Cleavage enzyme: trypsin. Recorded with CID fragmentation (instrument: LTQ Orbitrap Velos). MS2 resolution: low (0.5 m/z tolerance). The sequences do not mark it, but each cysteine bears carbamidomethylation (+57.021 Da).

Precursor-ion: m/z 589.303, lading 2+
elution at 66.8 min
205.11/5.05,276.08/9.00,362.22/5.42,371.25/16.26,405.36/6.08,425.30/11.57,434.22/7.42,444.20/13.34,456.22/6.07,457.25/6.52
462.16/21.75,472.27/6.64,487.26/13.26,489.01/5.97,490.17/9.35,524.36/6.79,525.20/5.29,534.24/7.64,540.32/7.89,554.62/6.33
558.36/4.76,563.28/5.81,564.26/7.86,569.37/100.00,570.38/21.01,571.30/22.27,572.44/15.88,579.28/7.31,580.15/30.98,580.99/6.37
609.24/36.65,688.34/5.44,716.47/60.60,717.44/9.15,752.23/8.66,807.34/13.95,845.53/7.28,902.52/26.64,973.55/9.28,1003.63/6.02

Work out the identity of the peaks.
371.25 y3, 472.27 y4, 569.37 y5, 716.47 y6, 845.53 y7, 902.52 y8, 973.55 y9, 487.26 y9^2, 205.11 b2, 276.08 b3, 462.16 b5, 609.24 b6, 807.34 b8, 1003.63 b10, 444.20 b5-H2O, 688.34 b7-H2O, 434.22 a5, 580.15 precursor-H2O^2, 570.38 y5 M+1, 717.44 y6 M+1

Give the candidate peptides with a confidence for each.
- GFAGEFPTPVR - firm

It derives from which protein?
TonB-dependent transporter Oar (oar, P38370), residues 814 to 824 (shared; other genes: 1).

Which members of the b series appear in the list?
b2, b3, b5, b6, b8 and b10.

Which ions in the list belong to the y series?
y3, y4, y5, y6, y7, y8 and y9.